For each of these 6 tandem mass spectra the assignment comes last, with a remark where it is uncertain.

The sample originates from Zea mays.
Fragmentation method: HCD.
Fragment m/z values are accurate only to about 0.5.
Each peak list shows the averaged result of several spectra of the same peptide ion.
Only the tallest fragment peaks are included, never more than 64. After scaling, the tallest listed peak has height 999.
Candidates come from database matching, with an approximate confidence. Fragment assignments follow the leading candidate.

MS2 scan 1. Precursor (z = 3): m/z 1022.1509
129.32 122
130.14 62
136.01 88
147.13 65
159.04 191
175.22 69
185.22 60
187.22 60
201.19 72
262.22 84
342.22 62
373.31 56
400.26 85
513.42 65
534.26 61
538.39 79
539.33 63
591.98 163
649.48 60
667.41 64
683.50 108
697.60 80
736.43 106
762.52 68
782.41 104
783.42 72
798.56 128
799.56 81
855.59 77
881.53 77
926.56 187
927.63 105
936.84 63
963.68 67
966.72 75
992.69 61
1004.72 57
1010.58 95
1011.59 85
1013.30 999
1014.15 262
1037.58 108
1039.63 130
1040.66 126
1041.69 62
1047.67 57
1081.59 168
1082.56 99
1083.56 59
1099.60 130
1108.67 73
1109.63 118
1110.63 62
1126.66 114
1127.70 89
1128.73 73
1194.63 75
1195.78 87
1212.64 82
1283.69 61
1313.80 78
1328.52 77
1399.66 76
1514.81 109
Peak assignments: y1 +K = 147.13, y2 +D = 262.22, y4 +FE = 538.39, y5 +E = 667.41, y6 +D = 782.41, y7 +V = 881.53, y8 +E = 1010.58, y9 +A = 1081.59, y10 +L = 1194.63, y17++ = 1013.30, b2++ +RI = 136.01, b4 +EN = 513.42, b6 +AV = 683.50, b6++ = 342.22, b7 +D = 798.56, b8 +G = 855.59, b9 +A = 926.56, b10 +I = 1039.63, b11 +S = 1126.66, b18++ = 992.69, y3-H2O = 373.31, y17-H2O++ = 1004.72, b11-H2O = 1108.67, b11-NH3 = 1109.63, a1 or y1-H2O = 129.32, imm. W = 159.04, b7 13C = 799.56, b9 13C = 927.63, y9 13C = 1082.56, b11-NH3 13C = 1110.63, b11 13C = 1127.70
First choice: RIENAVDGAISWLDSN(deam)QLAEVDEFEDK
Assignment confidence: 0.65
Other candidates: RIENAVDGAISWLDSNQ(deam)LAEVDEFEDK (prob. 0.35)
Localization is not certain.

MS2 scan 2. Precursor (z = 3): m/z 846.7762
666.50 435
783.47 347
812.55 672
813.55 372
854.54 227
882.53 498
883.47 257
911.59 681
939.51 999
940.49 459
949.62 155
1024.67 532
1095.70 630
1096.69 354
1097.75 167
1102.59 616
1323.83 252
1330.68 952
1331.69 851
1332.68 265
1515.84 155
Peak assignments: y7 = 812.55, y8 +V = 911.59, y9 +L = 1024.67, y10 +A = 1095.70, y12 +DI = 1323.83, b7 = 783.47, b8 +V = 882.53, b9 +G = 939.51, b10 +Y = 1102.59, b12 +LD = 1330.68, a8 = 854.54, y7 13C = 813.55, b8 13C = 883.47, b9 13C = 940.49, y10 13C = 1096.69, b12 13C = 1331.69
First choice: RYFGGDSVGYLDIALVSHVGWVK
Assignment confidence: 0.90

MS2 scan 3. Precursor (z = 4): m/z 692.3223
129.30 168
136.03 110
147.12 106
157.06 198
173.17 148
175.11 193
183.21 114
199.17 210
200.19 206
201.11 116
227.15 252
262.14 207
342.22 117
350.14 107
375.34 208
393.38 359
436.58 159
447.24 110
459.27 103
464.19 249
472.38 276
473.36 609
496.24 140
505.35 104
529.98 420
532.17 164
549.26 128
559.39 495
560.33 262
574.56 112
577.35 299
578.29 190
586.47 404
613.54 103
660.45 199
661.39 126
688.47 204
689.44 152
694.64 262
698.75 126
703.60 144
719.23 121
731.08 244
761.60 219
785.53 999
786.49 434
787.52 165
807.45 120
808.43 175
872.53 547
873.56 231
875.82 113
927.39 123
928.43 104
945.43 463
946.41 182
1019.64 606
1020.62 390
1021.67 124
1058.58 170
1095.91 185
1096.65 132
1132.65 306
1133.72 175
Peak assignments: y2 +SR = 262.14, y3 +L = 375.34, y4 +P = 472.38, y5 +S = 559.39, y6 +E = 688.47, y7 +P = 785.53, y7++ = 393.38, y8 +S = 872.53, y9 +F = 1019.64, y10 +L = 1132.65, y15++ = 875.82, y18+++ +EDV = 698.75, b3 +SDM(ox) = 350.14, b4 +N = 464.19, b5 +I = 577.35, b13++ = 761.60, b4-NH3 = 447.24, y1 or a2 = 175.11, y7 13C = 786.49, y8 13C = 873.56, y9 13C = 1020.62, y10 13C = 1133.72
First choice: SDM(ox)NIPEDVHDN(deam)HILFSPESPLSR
Assignment confidence: 0.90
Other candidates: SDM(ox)N(deam)IPEDVHDNHILFSPESPLSR (prob. 0.10)
Localization is not certain.

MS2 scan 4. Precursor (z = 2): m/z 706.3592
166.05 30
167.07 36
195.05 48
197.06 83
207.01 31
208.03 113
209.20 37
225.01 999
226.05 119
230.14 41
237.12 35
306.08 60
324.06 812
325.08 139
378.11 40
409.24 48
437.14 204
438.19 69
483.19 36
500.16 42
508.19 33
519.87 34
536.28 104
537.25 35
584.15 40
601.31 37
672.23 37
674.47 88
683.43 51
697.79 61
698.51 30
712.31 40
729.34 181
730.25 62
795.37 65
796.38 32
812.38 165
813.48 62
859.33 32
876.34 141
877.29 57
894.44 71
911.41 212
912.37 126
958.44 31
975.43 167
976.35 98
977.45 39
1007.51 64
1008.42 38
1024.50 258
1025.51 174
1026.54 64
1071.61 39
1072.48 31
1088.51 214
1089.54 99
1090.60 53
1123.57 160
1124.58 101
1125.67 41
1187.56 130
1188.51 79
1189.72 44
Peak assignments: y2 +PN = 230.14, y4 +NR = 500.16, y5 +T = 601.31, y6 +A = 672.23, y7 +G = 729.34, y8 +M(ox) = 876.34, y9 +V = 975.43, y10 +I = 1088.51, y11 +V = 1187.56, b2 +SH = 225.01, b3 +V = 324.06, b4 +I = 437.14, b5 +V = 536.28, b6 +M(ox) = 683.43, y4-NH3 = 483.19, y5-NH3 = 584.15, y8-NH3 = 859.33, y9-NH3 = 958.44, b2-H2O = 207.01, b2-NH3 = 208.03, b3-H2O = 306.08, b9-H2O = 894.44, a2 = 197.06, a4 = 409.24, a5 = 508.19, b4 13C = 438.19, b5 13C = 537.25, y7 13C = 730.25, y8 13C = 877.29, y9 13C = 976.35, y10 13C = 1089.54, y11 13C = 1188.51
First choice: SHVIVM(ox)GATNRPN
Assignment confidence: 0.99

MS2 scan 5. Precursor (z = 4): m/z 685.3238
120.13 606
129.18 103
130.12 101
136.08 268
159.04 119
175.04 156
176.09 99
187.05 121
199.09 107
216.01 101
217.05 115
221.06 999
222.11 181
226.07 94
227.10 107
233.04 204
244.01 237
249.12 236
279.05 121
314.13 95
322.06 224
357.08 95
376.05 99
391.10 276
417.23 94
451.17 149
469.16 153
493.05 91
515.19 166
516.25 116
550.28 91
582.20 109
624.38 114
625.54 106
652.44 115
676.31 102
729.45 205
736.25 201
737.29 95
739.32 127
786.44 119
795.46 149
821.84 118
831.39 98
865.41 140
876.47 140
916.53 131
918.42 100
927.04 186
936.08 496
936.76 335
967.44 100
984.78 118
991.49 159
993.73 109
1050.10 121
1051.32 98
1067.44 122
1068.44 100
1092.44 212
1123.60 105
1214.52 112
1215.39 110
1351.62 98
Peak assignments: y1 +R = 175.04, y2 +F = 322.06, y3 +E = 451.17, y3++ = 226.07, y4 +V = 550.28, y6 +GE = 736.25, y7 +E = 865.41, y9 +TT = 1067.44, y10 +F = 1214.52, y11 +H = 1351.62, y11++ = 676.31, y13++ +HT = 795.46, y16++ +PLA = 936.08, y16+++ = 624.38, y18++ +LD = 1050.10, y19++ +F = 1123.60, b2 +TF = 249.12, b4 +N(deam)E = 493.05, a2 = 221.06, imm. F = 120.13, y6 13C = 737.29, y9 13C = 1068.44
First choice: TFN(deam)EFLDPLAHTHFTTEGEVEFR
Assignment confidence: 0.99

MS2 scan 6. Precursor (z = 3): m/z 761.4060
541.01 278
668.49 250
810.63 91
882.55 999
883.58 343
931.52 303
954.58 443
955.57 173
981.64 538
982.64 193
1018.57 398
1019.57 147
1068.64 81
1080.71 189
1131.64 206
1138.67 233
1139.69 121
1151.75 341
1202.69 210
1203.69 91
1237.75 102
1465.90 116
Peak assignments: y9 = 931.52, y10 +S = 1018.57, y11 +L = 1131.64, y12 +A = 1202.69, b6 = 668.49, b8 +VD = 882.55, b9 +V = 981.64, b10 +V = 1080.71, b10++ = 541.01, b11 +A = 1151.75, b15 = 1465.90, b8 13C = 883.58, b9 13C = 982.64, y10 13C = 1019.57, y12 13C = 1203.69
First choice: RQGLNVVDVVALSGGHTIGM(ox)SR
Assignment confidence: 0.90